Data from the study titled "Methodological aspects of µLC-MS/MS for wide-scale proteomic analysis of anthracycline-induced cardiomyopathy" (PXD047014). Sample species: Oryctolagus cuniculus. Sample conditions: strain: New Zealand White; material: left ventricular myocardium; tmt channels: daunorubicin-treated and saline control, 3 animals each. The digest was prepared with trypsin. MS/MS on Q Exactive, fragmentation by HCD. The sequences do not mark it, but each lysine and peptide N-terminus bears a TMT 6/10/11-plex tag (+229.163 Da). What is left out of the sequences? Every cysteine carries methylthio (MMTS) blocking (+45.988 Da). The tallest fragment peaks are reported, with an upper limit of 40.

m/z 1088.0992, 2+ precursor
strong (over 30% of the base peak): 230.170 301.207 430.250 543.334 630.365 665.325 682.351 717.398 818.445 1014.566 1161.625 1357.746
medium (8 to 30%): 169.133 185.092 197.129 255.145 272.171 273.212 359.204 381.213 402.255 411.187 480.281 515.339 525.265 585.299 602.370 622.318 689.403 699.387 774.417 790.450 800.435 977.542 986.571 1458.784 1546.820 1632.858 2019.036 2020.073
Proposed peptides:
1. AELSSTPVPSPVVPPESPR (almost certain)
PTMs: only the fixed ones; Mass error: +2.4 ppm; Protein: Synaptopodin 2 like (SYNPO2L, G1U7W2); Observed mass: 2174.184 Da; Order not fixed by the main ion series: P7-V8, P9-S10, P11-V13, P15-E16, P18-R19
Peaks accounted for:
* 272.171 = y2
* 359.204 = y3
* 585.299 = y5
* 682.351 = y6
* 977.542 = y9
* 1161.625 = y11
* 1357.746 = y13
* 1458.784 = y14
* 1632.858 = y16
* 301.207 = b1
* 430.250 = b2
* 543.334 = b3
* 630.365 = b4
* 717.398 = b5
* 818.445 = b6
* 1014.566 = b8
* 255.145 = y2-NH3
* 665.325 = y6-NH3
* 699.387 = b5-H2O
* 800.435 = b6-H2O
* 273.212 = a1
* 402.255 = a2
* 515.339 = a3
* 602.370 = a4
* 689.403 = a5
* 790.450 = a6
* 986.571 = a8
* 169.133 = int. PV-CO
* 185.092 = int. PS
* 197.129 = int. PV
* 381.213 = int. PVPS
* 411.187 = int. PPES
* 480.281 = int. PSPVV
* 230.170 = intact tag